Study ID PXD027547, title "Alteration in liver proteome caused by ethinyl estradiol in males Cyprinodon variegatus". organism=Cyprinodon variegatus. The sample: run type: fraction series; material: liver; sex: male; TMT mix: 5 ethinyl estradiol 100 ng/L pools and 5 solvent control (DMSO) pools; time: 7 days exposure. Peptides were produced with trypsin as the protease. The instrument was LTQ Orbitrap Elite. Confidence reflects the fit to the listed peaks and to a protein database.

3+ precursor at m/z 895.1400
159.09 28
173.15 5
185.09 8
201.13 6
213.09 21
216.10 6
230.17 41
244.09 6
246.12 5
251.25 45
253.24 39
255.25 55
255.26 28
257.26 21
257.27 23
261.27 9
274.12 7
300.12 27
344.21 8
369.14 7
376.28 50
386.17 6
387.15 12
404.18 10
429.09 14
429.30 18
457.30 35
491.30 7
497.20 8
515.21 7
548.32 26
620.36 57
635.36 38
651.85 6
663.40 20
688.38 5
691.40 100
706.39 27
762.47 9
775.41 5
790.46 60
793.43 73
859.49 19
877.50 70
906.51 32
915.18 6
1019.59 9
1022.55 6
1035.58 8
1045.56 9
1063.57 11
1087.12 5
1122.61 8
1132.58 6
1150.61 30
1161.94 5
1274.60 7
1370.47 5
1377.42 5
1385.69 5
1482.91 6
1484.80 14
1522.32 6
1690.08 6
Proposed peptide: (tmt)-GGIYAVSWSPDSSQLISASGDK(tmt)
Match confidence: 99%
Mods: a TMT 6/10/11-plex tag on the N-terminus and a TMT 6/10/11-plex tag on K22 | Calculated mass: 2682.3907 Da | Precursor mass error: +2.8 ppm | Share of listed intensity explained: 71% | Bond coverage: 16 of 21 | Protein: WD repeat domain 1 (A0A3Q2DVI0) | Location: 235-256 | Organism: Cyprinodon variegatus | Observed mass: 2682.398 Da
Labelled peaks:
376.28 → y1
491.30 → y2
548.32 → y3
635.36 → y4
706.39 → y5
793.43 → y6
906.51 → y7
1019.59 → y8
344.21 → b2
457.30 → b3
620.36 → b4
691.40 → b5
790.46 → b6
877.50 → b7
1063.57 → b8
1150.61 → b9
688.38 → y5-H2O
775.41 → y6-H2O
859.49 → b7-H2O
1045.56 → b8-H2O
429.30 → a3
663.40 → a5
762.47 → a6
1035.58 → a8
1122.61 → a9
185.09 → SP internal
213.09 → PD internal
216.10 → SQ internal
246.12 → SW-CO internal
274.12 → SW internal
300.12 → SPD internal
387.15 → SPDS internal
515.21 → PDSSQ internal
159.09 → imm(W)
230.17 → cleaved tag